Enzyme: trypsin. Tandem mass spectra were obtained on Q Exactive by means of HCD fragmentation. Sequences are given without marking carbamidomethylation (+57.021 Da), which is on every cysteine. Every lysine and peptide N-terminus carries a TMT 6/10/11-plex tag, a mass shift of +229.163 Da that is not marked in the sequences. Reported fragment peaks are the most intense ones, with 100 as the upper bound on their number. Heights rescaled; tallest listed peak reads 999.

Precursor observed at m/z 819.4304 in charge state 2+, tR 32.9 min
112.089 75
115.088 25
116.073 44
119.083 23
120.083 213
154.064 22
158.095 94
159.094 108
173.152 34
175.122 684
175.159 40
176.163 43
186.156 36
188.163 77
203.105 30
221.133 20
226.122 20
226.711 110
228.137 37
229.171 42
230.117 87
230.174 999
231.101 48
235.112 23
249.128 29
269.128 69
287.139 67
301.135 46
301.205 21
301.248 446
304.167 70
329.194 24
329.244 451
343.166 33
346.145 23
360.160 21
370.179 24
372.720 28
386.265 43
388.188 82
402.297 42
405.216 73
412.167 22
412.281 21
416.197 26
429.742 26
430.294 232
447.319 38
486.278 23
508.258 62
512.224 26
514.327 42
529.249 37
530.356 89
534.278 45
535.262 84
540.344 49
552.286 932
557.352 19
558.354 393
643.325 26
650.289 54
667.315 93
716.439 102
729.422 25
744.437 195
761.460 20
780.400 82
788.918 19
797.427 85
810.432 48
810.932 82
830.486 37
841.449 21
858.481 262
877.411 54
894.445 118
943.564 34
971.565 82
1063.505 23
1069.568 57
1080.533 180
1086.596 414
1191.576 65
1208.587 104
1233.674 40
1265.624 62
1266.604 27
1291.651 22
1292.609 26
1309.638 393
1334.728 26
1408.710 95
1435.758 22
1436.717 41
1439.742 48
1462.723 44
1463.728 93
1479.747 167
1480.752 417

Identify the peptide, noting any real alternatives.
VTQWNLDFTER - 90%

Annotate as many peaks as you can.
112.089 immonium R-NH3; 120.083 immonium F; 158.095 y_1-NH3; 159.094 immonium W; 175.122 y_1; 203.105 int TE-CO; 221.133 int FT-CO; 228.137 int NL; 230.117 int TQ; 230.174 cleaved tag; 231.101 int TE; 249.128 int FT; 287.139 y_2-NH3; 301.135 int WN; 301.248 a_1; 304.167 y_2; 329.244 b_1; 343.166 int NLD; 388.188 y_3-NH3; 402.297 a_2; 405.216 y_3; 412.281 b_2-H2O; 416.197 int TQW; 430.294 b_2; 529.249 int WNLD; 530.356 a_3; 534.278 y_4-H2O; 535.262 y_4-NH3; 540.344 b_3-H2O; 552.286 y_4; 558.354 b_3; 650.289 y_5-NH3; 667.315 y_5; 716.439 a_4; 744.437 b_4; 780.400 y_6; 810.432 p-H2O^2; 810.932 p-NH3^2; 830.486 a_5; 841.449 b_5-NH3; 858.481 b_5; 894.445 y_7; 943.564 a_6; 971.565 b_6; 1063.505 y_8-NH3; 1069.568 b_7-NH3; 1080.533 y_8; 1086.596 b_7; 1208.587 y_9; 1233.674 b_8; 1292.609 y_10-NH3; 1309.638 y_10

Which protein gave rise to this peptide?
Phospho-2-dehydro-3-deoxyheptonate aldolase (At1g22410, Q9SK84), residues 252 to 262 (not unique: other genes encoding it, 1).